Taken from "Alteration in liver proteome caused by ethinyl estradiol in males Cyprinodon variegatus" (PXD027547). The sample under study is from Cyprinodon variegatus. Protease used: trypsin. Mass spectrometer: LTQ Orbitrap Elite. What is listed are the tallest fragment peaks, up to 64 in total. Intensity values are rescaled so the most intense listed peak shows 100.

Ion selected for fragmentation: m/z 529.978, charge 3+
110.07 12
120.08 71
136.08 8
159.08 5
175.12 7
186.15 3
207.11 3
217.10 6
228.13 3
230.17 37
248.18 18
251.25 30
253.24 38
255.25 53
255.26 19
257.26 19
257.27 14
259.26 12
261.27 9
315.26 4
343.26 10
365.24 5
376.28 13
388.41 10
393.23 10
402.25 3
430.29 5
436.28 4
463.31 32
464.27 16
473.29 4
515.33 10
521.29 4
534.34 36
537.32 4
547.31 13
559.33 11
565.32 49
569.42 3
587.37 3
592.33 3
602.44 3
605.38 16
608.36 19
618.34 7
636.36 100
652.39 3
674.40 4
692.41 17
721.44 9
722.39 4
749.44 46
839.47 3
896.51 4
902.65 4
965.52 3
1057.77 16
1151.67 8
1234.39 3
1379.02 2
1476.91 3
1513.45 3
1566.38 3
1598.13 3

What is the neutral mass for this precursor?
1586.912 Da = 3 × (m/z − 1.00728).

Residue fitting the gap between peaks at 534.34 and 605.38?
With a residue mass of 71.04, alanine (A) matches the gap of 71.04.

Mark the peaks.
y1 (376.28) | y2 (463.31) | y3 (534.34) | y4 (605.38) | y5 (692.41) | y6 (839.47) | b1 (393.23) | b2 (464.27) | b3 (565.32) | b4 (636.36) | b5 (749.44) | b6 (896.51) | y4-H2O (587.37) | y5-H2O (674.40) | b3-H2O (547.31) | b4-H2O (618.34) | b7-H2O (965.52) | a1 (365.24) | a2 (436.28) | a3 (537.32) | a4 (608.36) | a5 (721.44) | internal-SA (159.08) | imm(F) (120.08) | imm(Y) (136.08) | cleaved tag (230.17)

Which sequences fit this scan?
#1 (tmt)-YATALFSAASK(tmt)	99%

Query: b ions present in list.
b1, b2, b3, b4, b5 and b6.

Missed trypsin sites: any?
There are none.